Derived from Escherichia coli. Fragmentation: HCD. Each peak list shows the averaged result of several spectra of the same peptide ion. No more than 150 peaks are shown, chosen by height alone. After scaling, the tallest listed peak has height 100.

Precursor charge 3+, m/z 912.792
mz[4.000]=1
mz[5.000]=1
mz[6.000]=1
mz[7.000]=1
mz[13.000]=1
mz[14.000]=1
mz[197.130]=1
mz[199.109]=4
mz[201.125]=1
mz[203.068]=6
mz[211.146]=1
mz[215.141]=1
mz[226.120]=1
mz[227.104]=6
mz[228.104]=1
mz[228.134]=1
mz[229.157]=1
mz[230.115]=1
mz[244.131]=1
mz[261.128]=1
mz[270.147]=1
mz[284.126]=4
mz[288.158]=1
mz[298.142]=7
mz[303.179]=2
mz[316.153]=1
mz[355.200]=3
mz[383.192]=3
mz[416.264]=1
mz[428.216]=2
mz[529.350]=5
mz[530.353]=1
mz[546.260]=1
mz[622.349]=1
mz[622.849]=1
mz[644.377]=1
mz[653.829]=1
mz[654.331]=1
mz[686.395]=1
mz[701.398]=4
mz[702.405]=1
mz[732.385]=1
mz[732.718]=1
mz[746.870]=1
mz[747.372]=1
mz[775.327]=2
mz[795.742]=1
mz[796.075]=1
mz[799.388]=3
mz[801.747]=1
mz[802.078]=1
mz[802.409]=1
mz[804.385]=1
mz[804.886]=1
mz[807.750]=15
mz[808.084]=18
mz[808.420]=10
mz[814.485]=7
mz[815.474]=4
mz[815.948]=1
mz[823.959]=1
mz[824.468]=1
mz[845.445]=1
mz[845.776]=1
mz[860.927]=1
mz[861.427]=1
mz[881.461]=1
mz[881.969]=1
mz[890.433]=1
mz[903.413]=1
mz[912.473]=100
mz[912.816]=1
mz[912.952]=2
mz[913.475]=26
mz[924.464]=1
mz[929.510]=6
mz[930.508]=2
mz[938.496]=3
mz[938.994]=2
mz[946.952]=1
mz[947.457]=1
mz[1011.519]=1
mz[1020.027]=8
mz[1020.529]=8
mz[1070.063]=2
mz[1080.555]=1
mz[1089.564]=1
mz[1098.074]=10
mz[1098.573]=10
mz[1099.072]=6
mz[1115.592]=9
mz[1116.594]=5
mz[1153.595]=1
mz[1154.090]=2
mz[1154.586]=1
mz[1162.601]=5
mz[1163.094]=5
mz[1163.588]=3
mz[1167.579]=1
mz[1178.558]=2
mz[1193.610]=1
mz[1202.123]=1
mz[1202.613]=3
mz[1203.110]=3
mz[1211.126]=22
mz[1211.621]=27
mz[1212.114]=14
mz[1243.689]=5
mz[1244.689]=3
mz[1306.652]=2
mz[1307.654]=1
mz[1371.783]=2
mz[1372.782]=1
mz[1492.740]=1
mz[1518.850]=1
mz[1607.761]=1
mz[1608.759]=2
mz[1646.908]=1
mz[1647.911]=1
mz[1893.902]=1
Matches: {"DSLPEGVYNDQFKKWDLGDIIGAR": "99%"}
PTMs: none | Molecular formula: C123H186N32O39 | Explained intensity: 60% | Cleavages seen: 18 of 23 | Protein match: Lysine--tRNA ligase, heat inducible (lysU, P0A8N5) | Residues: 102-125 | Protein's organism: Escherichia coli | Stretches of unproven order: D1-S2, G6-V7, N9-D10, G22-R24
Peak annotations: 199.109 internal-PE-CO, 201.125 internal-SL, 203.068 b2, 211.146 internal-LP, 227.104 internal-PE, 228.104 internal-PE iso1, 284.126 internal-PEG, 288.158 a3, 298.142 b3-H2O, 303.179 y3, 316.153 b3, 383.192 internal-PEGV, 416.264 y4, 529.350 y5, 530.353 y5 iso1, 546.260 internal-PEGVY, 622.349 y11²⁺, 622.849 y11²⁺ iso1, 644.377 y6, 686.395 y12²⁺, 701.398 y7, 702.405 y7 iso1, 807.750 y21³⁺, 808.084 y21³⁺ iso1, 808.420 y21³⁺ iso2, 814.485 y8, 823.959 y14²⁺, 824.468 y14²⁺ iso1, 845.445 y22³⁺, 845.776 y22³⁺ iso1, 929.510 y9, 930.508 y9 iso1, 938.496 y16²⁺, 938.994 y16²⁺ iso1, 1011.519 y17-NH3²⁺, 1020.027 y17²⁺, 1020.529 y17²⁺ iso1, 1089.564 y19-NH3²⁺, 1098.074 y19²⁺, 1098.573 y19²⁺ iso1, 1099.072 y19²⁺ iso2, 1115.592 y10, 1116.594 y10 iso1, 1153.595 y20-H2O²⁺, 1154.090 y20-H2O²⁺ iso1, 1154.586 y20-H2O²⁺ iso2, 1162.601 y20²⁺, 1163.094 y20²⁺ iso1, 1163.588 y20²⁺ iso2, 1202.123 y21-H2O²⁺, 1202.613 y21-NH3²⁺, 1203.110 y21-NH3²⁺ iso1, 1211.126 y21²⁺, 1211.621 y21²⁺ iso1, 1212.114 y21²⁺ iso2, 1243.689 y11, 1244.689 y11 iso1, 1371.783 y12, 1372.782 y12 iso1, 1518.850 y13, 1646.908 y14, 1647.911 y14 iso1